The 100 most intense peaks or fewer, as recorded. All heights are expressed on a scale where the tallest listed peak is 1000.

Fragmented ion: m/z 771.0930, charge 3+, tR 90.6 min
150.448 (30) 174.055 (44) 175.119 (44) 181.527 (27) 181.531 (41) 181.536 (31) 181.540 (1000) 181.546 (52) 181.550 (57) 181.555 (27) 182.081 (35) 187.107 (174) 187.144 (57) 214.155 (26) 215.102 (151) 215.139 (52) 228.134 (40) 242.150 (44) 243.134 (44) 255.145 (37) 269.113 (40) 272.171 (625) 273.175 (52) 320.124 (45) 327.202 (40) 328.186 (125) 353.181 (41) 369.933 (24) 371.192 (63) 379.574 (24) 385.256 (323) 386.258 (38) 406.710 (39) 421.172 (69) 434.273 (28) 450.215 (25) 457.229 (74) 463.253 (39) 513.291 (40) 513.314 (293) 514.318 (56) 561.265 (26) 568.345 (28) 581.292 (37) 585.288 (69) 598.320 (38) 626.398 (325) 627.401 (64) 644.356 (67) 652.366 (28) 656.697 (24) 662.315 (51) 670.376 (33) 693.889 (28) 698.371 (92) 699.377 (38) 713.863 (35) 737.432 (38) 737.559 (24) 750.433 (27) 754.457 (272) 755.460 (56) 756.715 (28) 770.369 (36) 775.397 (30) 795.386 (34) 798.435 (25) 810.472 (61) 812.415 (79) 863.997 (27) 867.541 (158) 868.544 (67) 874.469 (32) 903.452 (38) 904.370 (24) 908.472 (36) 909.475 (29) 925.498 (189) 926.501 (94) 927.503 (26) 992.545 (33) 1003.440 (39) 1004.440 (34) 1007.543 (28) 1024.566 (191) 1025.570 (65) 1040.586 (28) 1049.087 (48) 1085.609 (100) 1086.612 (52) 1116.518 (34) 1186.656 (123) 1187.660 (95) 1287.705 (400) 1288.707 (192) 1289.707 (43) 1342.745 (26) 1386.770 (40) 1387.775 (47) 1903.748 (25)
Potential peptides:
#1 DVIEQLNLVTTW[+31.9898]LQLQIPR, probability 0.90
Modifications: dioxidation on W12
Chemical formula: C104H171N27O32
Mass error: -0.5 ppm
Intensity explained: 71%
Backbone bonds with an ion: 17 of 18
Source protein: Proteasome activator complex subunit 1 (PSME1, Q06323)
Residues: 123-141
Species: Homo sapiens
Measured neutral mass: 2310.257 Da
Residues whose order the peaks leave open: D1-V2
Marked peaks: 175.12 -> y1, 187.11 -> a2, 214.16 -> QL-CO internal, 215.10 -> b2, 215.14 -> IE-CO internal, 228.13 -> LN internal, 242.15 -> QL internal, 243.13 -> IE internal, 255.15 -> y2-NH3, 272.17 -> y2, 273.18 -> y2 isotope, 320.12 -> TW[+31.9898] internal, 327.20 -> NLV internal, 328.19 -> b3, 353.18 -> IEQ-H2O internal, 371.19 -> IEQ internal, 385.26 -> y3, 386.26 -> y3 isotope, 421.17 -> TTW[+31.9898] internal, 434.27 -> y7(2+), 457.23 -> b4, 513.31 -> y4, 514.32 -> y4 isotope, 561.27 -> TW[+31.9898]LQ internal, 585.29 -> b5, 626.40 -> y5, 627.40 -> y5 isotope, 644.36 -> y10(2+), 670.38 -> a6, 693.89 -> y11(2+), 698.37 -> b6, 699.38 -> b6 isotope, 737.43 -> y6-NH3, 750.43 -> y12(2+), 754.46 -> y6, 755.46 -> y6 isotope, 795.39 -> b7-NH3, 812.42 -> b7, 864.00 -> y14(2+), 867.54 -> y7, 868.54 -> y7 isotope, 908.47 -> b8-NH3, 909.48 -> b8-NH3 isotope, 925.50 -> b8, 926.50 -> b8 isotope, 927.50 -> b8 2nd isotope, 992.55 -> y16(2+), 1007.54 -> b9-NH3, 1024.57 -> b9, 1025.57 -> b9 isotope, 1049.09 -> y17(2+), 1085.61 -> y8, 1086.61 -> y8 isotope, 1186.66 -> y9, 1187.66 -> y9 isotope, 1287.71 -> y10, 1288.71 -> y10 isotope, 1289.71 -> y10 2nd isotope, 1386.77 -> y11, 1387.78 -> y11 isotope

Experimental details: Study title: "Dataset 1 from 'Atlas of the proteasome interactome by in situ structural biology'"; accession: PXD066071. This sample is of Homo sapiens origin. Sample conditions: treatment: in situ SDA crosslinking with UV; fraction: SEC fraction 5. enzyme=trypsin. The peptides were measured on Orbitrap Eclipse.